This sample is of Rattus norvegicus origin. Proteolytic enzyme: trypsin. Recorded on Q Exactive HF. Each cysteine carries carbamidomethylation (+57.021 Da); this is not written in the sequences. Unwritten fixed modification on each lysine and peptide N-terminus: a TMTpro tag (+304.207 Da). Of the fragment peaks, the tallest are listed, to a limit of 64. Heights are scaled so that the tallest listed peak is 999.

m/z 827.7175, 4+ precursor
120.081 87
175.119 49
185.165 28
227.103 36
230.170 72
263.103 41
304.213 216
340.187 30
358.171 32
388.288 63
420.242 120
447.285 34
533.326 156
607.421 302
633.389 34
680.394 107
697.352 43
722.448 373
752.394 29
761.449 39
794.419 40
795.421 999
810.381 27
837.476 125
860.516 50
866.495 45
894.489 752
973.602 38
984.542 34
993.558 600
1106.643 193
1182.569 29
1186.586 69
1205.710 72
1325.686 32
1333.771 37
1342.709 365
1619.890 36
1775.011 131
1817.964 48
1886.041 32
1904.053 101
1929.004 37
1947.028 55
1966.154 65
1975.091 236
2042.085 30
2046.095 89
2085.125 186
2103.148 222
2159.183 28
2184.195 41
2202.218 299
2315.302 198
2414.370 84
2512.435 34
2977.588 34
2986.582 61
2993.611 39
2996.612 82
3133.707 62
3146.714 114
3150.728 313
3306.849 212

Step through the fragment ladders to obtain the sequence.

Precursor m/z 827.7175, charge 4+, neutral mass 3306.841 Da.

y series read C-terminus first; origin at water plus a proton (19.018):
y1 175.119: +156.101 = R
y2 607.421: +432.302 = K(+304.21)
y3 722.448: +115.027 = D
y4 837.476: +115.028 = a mass that would fit D
y5 984.542: +147.066 = F
y ion 1342.709: +358.167 = a gap (residues unknown)
y ion 1775.011: +432.302 = K(+304.21)
y ion 1904.053: +129.042 = E
y ion 1975.091: +71.038 = A
y ion 2103.148: +128.057 = Q
y ion 2202.218: +99.070 = V
y ion 2315.302: +113.084 = L/I
y ion 2414.370: +99.068 = V
Remaining mass between the last y ion and MH+: 893.48 = a gap (residues unknown)

b series, N-terminal residue first, counted from a proton (1.007):
b1 420.242: +419.235 = D with the terminal +304.21
b2 533.326: +113.084 = L/I
b3 680.394: +147.068 = F
b4 795.421: +115.027 = D
b5 894.489: +99.068 = V
b6 993.558: +99.069 = V
b7 1106.643: +113.085 = L/I
b8 1205.710: +99.067 = V
b9 1333.771: +128.061 = Q
b ion 1966.154: +632.383 = a gap (residues unknown)

Partial sequence: DLFDVVLVQAEK<358.167>F<115.028>DKR. L stands for leucine or isoleucine, which have the same mass.

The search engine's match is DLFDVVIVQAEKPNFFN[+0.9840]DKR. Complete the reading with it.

PNF accounts for the 358.167 gap (calc. 358.164).
N[+0.9840] accounts for the 115.028 gap (calc. 115.027).
Calculated mass 3306.843 Da; observed 3306.841 Da.

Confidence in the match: almost certain, 99%
Interpreted peaks: 795.421 -> b4, 894.489 -> b5, 993.558 -> b6, 722.448 -> y3, 1342.709 -> y8, 607.421 -> y2, 2202.218 -> y13, 1975.091 -> y11, 2103.148 -> y12, 304.213 -> y2++, 2315.302 -> y14, 1106.643 -> b7, 2085.125 -> y12-H2O, 533.326 -> b2, 1775.011 -> y9, 837.476 -> y4, 420.242 -> b1, 680.394 -> b3, 1904.053 -> y10, 120.081 -> imm F, 2414.370 -> y15, 1205.710 -> b8, 1966.154 -> b12, 175.119 -> y1, 866.495 -> a5, 263.103 -> int FD, 2184.195 -> y13-H2O, 761.449 -> int QAEK, 1333.771 -> b9, 984.542 -> y5, 633.389 -> int AEK, 1325.686 -> y8-NH3, 1886.041 -> y10-H2O